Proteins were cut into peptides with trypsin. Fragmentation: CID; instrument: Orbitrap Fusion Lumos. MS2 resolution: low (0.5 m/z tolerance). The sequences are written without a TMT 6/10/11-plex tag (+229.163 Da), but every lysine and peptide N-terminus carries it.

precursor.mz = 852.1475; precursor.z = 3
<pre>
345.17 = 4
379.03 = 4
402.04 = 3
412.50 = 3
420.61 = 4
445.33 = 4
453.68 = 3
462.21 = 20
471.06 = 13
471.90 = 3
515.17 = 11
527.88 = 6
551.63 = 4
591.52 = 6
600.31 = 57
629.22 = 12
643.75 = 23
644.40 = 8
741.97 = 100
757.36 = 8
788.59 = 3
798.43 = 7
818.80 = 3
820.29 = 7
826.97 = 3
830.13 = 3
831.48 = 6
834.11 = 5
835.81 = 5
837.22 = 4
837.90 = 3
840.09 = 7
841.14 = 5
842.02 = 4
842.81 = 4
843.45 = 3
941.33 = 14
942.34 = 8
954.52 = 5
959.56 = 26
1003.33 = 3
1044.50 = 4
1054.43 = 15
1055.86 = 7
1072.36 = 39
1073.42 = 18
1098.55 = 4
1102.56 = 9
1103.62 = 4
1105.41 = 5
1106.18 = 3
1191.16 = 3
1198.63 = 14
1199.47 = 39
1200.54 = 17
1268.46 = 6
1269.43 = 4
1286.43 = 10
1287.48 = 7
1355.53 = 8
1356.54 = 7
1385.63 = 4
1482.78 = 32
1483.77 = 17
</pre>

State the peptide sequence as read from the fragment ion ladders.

A precursor at m/z 852.1475 with charge 3+ means a neutral mass of 2553.421 Da.

The y ladder begins at 19.018 (water plus a proton) and is read from the C-terminus:
y(n) 1102.56: +1083.54 = a stretch of undetermined residues
y(n) 1199.47: +96.91 = P
y(n) 1286.43: +86.96 = S
y(n) 1385.63: +99.20 = V
y(n) 1482.78: +97.15 = P
Taking the last y ion from MH+ leaves 1071.65 = a stretch of undetermined residues

b-ion series, N-terminus onward, starting at 1.007 (a proton):
b1 345.17: +344.16 = D with the terminal +229.16
b2 402.04: +56.87 = G
b3 515.17: +113.13 = L/I
b4 629.22: +114.05 = N
b5 757.36: +128.14 = Q
b7 959.56: +202.20 = tentatively A + M, or C + V, or D + S, or T + T, order unknown
b8 1072.36: +112.80 = L/I
b(n) 1355.53: +283.17 = tentatively P + W, order unknown

Reading, N- to C-terminus: DGLNQ[202.20]LPVSP[1083.54] (unresolved stretches are given as masses). L = Leu or Ile.

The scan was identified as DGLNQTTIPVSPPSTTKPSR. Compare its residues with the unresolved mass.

202.20: TT, 202.095 by calculation
1083.54: PSTTK(tmt)PSR, 1083.624 by calculation
Total: 2553.417 Da calculated, 2553.421 Da from the precursor.

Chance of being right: 99%
Fragment matches:
b1: 345.17
b2: 402.04
b3: 515.17
y9++ or y15+++: 600.31
b4: 629.22
y10++: 643.75
y12++: 741.97
b5: 757.36
y13++: 798.43
b14++: 818.80
b7-H2O: 941.33
b7: 959.56
b8-H2O: 1054.43
b8: 1072.36
b8 13C: 1073.42
b17++: 1098.55
y8: 1102.56
y8 13C: 1103.62
y19++: 1105.41
y9: 1199.47
y9 13C: 1200.54
y10: 1286.43
y10 13C: 1287.48
b11: 1355.53
b11 13C: 1356.54
y11: 1385.63
y12: 1482.78
y12 13C: 1483.77